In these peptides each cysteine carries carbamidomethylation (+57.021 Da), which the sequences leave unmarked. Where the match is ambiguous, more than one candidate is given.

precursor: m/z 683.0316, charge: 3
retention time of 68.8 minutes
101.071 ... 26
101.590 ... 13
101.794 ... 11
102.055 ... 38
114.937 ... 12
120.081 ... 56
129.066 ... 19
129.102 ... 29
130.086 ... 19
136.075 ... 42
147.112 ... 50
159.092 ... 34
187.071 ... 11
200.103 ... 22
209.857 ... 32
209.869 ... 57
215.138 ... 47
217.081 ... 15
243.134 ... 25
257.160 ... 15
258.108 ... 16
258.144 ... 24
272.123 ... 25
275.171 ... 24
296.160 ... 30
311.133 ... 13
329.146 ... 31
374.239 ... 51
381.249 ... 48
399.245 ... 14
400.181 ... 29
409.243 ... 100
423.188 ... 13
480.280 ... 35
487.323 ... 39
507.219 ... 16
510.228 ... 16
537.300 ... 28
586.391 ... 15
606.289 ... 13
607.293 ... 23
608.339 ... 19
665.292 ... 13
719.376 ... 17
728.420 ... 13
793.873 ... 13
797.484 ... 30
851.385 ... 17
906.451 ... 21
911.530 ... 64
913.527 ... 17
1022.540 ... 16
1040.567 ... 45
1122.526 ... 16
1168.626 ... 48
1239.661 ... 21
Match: (pyro)-QALLAGAEAAGAEGGPNVIVQK (0.99)
Molecular formula: C89H147N25O30 | Calculated mass: 2046.0746 Da | Explained intensity: 62% | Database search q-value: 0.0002 | From protein: Rho GDP-dissociation inhibitor 3 (LOC116295375, A0A6P8HUR1) | Location: 49-70 | Neutral mass: 2046.073 Da | Residues the ladder does not order: Q1-L3, E8-A9, G11-A12, P16-N17
Peak labels: Q immonium = 101.07, E immonium = 102.06, internal AG = 129.07, y1-H2O = 129.10, y1-NH3 = 130.09, y1 = 147.11, internal EG = 187.07, internal AGA = 200.10, y2-H2O = 257.16, internal GAE = 258.11, y2-NH3 = 258.14, internal AEA = 272.12, y2 = 275.17, b3 = 296.16, internal AGAE = 329.15, y3 = 374.24, a4 = 381.25, y7²⁺ = 399.25, b4 = 409.24, b5 = 480.28, y4 = 487.32, b6 = 537.30, y5 = 586.39, b7 = 608.34, b8-H2O = 719.38, y7 = 797.48, y9 = 911.53, y10 = 1040.57, y12 = 1168.63, y13 = 1239.66

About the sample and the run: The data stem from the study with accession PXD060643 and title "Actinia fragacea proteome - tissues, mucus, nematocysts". Species: Actinia fragacea. Sample conditions: extract: SDT buffer protein extract, trypsin digest. The proteins had been digested by trypsin. The spectra were recorded on Q Exactive HF.